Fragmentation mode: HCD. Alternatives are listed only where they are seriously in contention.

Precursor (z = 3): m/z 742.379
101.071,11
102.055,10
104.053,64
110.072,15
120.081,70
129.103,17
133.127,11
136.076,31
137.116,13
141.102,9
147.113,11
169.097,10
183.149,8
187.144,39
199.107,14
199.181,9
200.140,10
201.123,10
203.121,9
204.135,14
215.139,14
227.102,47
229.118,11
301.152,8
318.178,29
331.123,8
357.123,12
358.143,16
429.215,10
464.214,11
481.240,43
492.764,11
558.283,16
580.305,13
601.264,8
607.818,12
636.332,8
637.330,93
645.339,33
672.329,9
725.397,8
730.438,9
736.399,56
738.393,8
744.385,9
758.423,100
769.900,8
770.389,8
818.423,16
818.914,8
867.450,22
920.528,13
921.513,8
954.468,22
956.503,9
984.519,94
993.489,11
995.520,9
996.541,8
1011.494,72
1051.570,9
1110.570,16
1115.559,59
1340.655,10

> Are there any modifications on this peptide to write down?
Yes. Reportable: oxidation on M3.

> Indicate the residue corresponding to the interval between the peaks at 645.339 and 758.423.
The residue matching the gap of 113.084 is leucine or isoleucine (L/I), residue mass 113.084.

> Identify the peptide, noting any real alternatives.
RDM(ox)IILPEMVGSMVGVYNGK - 0.99

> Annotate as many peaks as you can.
102.055 [imm. E], 104.053 [imm. M], 129.103 [y1-18], 136.076 [imm. Y], 147.113 [y1], 199.107 [int PE-28], 204.135 [y2], 227.102 [int PE], 301.152 [y3-17], 318.178 [y3], 358.143 [int PEM], 464.214 [y4-17], 481.240 [y4], 492.764 [b8^2+], 558.283 [b9^2+], 580.305 [y5], 601.264 [int PEMVGS], 607.818 [b10^2+], 636.332 [b11^2+], 637.330 [y6], 645.339 [b5], 736.399 [y7], 758.423 [b6], 954.468 [y9], 984.519 [b8], 993.489 [y10-18], 1011.494 [y10], 1110.570 [y11], 1115.559 [b9]